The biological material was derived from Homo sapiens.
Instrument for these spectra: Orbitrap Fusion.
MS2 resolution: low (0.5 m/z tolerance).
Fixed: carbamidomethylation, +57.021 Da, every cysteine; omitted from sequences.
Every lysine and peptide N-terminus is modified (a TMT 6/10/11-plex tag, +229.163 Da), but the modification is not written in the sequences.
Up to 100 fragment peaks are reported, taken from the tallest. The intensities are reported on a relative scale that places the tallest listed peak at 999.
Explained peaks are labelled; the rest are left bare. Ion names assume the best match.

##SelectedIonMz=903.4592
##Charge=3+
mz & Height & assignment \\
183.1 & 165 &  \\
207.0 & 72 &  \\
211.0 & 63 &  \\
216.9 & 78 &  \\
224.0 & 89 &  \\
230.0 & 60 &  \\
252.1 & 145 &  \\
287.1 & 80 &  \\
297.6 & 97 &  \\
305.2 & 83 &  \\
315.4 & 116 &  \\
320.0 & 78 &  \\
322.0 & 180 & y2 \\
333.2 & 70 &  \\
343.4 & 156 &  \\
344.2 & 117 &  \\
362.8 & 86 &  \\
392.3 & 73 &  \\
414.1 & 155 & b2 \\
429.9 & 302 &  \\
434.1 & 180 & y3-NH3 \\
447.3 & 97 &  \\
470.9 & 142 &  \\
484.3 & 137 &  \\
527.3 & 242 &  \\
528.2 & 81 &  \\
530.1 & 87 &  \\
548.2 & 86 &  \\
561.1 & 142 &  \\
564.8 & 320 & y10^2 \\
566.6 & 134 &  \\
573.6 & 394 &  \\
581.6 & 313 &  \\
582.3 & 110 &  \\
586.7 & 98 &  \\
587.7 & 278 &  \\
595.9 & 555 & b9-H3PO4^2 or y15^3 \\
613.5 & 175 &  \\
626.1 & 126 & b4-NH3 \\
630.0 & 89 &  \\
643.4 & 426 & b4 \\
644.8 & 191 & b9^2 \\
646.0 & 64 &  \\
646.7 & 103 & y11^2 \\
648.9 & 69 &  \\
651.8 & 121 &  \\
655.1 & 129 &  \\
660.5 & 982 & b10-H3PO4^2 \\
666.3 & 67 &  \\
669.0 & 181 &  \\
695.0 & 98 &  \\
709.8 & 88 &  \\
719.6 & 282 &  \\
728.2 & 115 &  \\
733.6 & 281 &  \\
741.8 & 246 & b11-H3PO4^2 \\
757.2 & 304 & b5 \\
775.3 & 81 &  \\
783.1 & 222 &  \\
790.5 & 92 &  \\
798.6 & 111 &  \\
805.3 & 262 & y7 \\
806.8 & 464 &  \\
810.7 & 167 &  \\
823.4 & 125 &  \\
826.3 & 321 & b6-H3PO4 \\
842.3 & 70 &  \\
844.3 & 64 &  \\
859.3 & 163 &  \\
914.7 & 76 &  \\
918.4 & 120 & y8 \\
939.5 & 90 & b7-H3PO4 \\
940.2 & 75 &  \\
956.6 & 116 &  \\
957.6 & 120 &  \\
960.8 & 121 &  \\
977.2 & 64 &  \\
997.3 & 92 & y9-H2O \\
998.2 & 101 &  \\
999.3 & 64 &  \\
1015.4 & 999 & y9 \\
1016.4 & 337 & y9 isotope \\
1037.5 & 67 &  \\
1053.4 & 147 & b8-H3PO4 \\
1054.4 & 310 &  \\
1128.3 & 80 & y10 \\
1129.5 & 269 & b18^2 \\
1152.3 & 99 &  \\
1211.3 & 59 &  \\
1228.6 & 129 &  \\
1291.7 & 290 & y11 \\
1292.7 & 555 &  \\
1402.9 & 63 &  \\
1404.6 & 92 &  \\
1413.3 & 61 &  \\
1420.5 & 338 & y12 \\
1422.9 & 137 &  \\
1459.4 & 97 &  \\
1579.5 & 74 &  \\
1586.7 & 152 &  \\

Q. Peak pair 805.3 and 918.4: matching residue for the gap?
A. A difference of 113.1 is observed; it matches leucine or isoleucine (L/I), residue mass 113.1.

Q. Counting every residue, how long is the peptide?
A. Number of residues: 21.

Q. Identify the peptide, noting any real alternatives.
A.
1) IANDNS(ph)LNHEYLPILGLAEFR (high)

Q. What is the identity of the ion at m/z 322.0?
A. The m/z 322.0 peak is y2, meaning the last 2 residues (FR), charge 1+.

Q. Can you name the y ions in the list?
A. y2, y7, y8, y9, y10, y11 and y12.

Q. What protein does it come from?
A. Aspartate aminotransferase, cytoplasmic (GOT1, P17174), residues 61 to 81.